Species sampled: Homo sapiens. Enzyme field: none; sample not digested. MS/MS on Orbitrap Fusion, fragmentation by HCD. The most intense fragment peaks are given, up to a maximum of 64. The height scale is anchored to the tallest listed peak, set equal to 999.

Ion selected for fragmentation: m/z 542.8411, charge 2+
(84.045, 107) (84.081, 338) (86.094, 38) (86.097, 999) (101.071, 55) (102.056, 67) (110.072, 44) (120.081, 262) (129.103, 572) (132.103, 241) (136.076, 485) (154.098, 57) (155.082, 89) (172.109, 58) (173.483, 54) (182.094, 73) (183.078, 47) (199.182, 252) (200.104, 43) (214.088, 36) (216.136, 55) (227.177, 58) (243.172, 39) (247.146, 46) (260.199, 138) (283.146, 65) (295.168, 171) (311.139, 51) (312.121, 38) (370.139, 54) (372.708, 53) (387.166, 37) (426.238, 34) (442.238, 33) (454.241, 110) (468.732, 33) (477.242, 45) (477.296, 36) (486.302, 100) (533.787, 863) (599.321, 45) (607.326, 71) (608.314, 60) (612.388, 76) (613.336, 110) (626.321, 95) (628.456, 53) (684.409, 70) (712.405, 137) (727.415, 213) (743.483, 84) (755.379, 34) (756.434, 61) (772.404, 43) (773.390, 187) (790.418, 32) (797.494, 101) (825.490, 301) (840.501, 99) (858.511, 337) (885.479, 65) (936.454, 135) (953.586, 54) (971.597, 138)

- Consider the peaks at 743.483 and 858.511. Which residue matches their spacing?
  The spacing of 115.028 matches aspartate (D), whose residue mass is 115.027.

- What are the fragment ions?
  132.103  y1 +L
260.199  y2 +K
628.456  y5 +RVI
743.483  y6 +D
858.511  y7 +D
971.597  y8 +L
486.302  y8^2+
227.177  b2 +LL
613.336  b5 +DDR
712.405  b6 +V
825.490  b7 +I
953.586  b8 +K
477.296  b8^2+
243.172  y2-NH3
840.501  y7-H2O
199.182  a2
684.409  a6
797.494  a7
387.166  internal-DDR
84.081  imm(K-NH3)
86.097  imm(L/I)

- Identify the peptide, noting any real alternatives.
  LLDDRVIKL
Confidence: 99%

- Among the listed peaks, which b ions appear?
  b2, b5, b6, b7 and b8.